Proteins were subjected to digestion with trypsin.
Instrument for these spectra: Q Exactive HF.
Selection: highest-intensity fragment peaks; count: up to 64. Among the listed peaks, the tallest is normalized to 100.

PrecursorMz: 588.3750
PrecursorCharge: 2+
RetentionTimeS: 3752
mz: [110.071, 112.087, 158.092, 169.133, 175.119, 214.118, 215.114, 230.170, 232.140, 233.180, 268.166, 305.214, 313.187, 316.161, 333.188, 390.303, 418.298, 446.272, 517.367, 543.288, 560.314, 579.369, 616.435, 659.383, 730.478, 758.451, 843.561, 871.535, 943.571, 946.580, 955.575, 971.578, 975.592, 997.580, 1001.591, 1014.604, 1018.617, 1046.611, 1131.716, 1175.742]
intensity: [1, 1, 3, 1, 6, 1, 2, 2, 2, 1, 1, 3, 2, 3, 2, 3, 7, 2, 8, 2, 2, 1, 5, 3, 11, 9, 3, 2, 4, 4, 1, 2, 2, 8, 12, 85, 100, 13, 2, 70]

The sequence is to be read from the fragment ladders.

The precursor ion at m/z 588.3750 carries charge 2+, so its neutral mass is 1174.735 Da.

y-ion series, C-terminus onward, starting at 19.018 (water plus a proton):
y1 175.119: +156.101 = R
y2 232.140: +57.021 = G
y3 333.188: +101.048 = T
y4 446.272: +113.084 = L/I
y5 560.314: +114.042 = N
y6 659.383: +99.069 = V
y7 758.451: +99.068 = V
Delta mass, final y ion to intact peptide (MH+): 417.29 = L/I with the terminal +304.21

Stepping through the b ions from the N-terminus, beginning from a proton (1.007):
b1 418.298: +417.291 = L/I with the terminal +304.21
b2 517.367: +99.069 = V
b3 616.435: +99.068 = V
b4 730.478: +114.043 = N
b5 843.561: +113.083 = L/I
The gap from the last b ion to the whole peptide (MH+, less water) is 314.17, which corresponds to an open gap

The spectrum matches (tmtpro)-IVVNLTGR, whose calculated mass is 1174.736 Da. The ladders do not distinguish L from I.

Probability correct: 0.99
Identified fragments:
1175.74	precursor
730.48	b4
758.45	y7
517.37	b2
418.30	b1
175.12	y1
616.44	b3
659.38	y6
390.30	a1
316.16	y3-NH3
158.09	y1-NH3
843.56	b5
305.21	cleaved tag
543.29	y5-NH3
560.31	y5
232.14	y2
215.11	y2-NH3
333.19	y3
446.27	y4
112.09	Imm-R-NH3
579.37	precursor-H2O++